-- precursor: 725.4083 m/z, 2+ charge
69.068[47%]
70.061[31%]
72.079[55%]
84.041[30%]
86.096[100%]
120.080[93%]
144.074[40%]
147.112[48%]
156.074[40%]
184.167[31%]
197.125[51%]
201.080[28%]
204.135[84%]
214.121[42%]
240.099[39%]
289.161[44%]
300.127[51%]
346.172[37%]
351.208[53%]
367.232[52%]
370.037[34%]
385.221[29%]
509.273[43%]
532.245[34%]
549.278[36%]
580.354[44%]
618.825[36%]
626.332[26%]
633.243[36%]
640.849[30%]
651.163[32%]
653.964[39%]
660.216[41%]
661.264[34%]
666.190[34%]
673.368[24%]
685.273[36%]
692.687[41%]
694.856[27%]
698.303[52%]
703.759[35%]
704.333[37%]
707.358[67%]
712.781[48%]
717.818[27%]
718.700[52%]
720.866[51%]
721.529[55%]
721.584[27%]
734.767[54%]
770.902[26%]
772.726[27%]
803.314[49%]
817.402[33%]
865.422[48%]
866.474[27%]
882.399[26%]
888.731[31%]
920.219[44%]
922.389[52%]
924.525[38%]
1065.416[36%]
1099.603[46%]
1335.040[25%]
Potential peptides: no confident match

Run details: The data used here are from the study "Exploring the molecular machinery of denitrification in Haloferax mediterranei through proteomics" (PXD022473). The sample derives from Haloferax mediterranei ATCC 33500. Digestion protease: trypsin. Fragment ions were generated by CID.